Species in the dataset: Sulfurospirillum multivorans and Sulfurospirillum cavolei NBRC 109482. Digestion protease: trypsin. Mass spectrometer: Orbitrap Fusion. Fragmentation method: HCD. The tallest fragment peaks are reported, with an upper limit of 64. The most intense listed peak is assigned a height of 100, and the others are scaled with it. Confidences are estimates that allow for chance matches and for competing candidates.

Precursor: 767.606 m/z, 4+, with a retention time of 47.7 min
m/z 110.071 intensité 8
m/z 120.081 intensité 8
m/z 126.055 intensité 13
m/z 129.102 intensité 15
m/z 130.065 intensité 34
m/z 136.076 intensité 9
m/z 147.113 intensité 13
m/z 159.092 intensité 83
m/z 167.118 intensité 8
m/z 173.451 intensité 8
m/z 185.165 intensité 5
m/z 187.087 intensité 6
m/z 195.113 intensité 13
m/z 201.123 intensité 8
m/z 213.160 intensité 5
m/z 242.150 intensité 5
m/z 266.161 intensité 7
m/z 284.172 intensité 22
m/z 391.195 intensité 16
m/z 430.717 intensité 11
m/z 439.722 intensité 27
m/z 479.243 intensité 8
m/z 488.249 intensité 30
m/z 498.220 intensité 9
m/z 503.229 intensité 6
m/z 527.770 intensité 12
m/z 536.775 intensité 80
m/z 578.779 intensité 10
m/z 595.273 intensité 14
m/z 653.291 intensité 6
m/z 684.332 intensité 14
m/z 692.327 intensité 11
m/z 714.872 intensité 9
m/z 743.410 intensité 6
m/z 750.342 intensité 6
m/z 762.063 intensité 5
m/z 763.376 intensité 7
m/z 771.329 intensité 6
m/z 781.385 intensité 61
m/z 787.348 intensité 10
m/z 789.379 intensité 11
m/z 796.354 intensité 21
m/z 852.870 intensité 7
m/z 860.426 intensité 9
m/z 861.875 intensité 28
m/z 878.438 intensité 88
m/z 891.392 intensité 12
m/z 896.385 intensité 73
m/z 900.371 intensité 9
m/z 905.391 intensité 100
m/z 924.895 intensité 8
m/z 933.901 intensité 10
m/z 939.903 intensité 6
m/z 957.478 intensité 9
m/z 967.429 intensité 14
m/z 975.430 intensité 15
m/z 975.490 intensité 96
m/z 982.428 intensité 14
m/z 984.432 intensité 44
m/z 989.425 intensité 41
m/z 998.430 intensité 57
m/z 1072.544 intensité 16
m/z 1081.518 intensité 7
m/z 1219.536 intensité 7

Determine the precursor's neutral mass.
Neutral mass: 3066.395 Da; formula: (m/z − 1.00728) × 4.

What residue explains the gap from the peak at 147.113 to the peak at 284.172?
The separation is 137.059, consistent with histidine (H) at residue mass 137.059.

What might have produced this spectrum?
{"AATQMMHEYRPSSTMSWPPPPPTSDHK": 0.99}

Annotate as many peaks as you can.
* 110.07 = imm(H)
* 129.10 = y1-H2O+
* 136.08 = imm(Y)
* 147.11 = y1+
* 159.09 = imm(W)
* 167.12 = int(PP-CO)
* 195.11 = int(PP)
* 266.16 = y2-H2O+
* 284.17 = y2+
* 391.20 = y7++
* 430.72 = y8-H2O++
* 439.72 = y8++
* 479.24 = y9-H2O++
* 488.25 = y9++
* 498.22 = int(PPTSD)
* 503.23 = b5+
* 527.77 = y10-H2O++
* 536.78 = y10++
* 595.27 = int(PPPTSD)
* 684.33 = y6+
* 763.38 = y7-H2O+
* 771.33 = b7+
* 781.39 = y7+
* 787.35 = b14-H2O++
* 789.38 = y14++
* 796.35 = b14++
* 852.87 = b15-H2O++
* 860.43 = y8-H2O+
* 861.88 = b15++
* 878.44 = y8+
* 896.39 = b16-H2O++
* 900.37 = b8+
* 905.39 = b16++
* 957.48 = y9-H2O+
* 975.49 = y9+
* 989.43 = b17-H2O++
* 998.43 = b17++
* 1072.54 = y10+
* 1219.54 = b10+

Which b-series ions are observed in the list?
b5, b7, b8, b10, b14, b15, b16 and b17.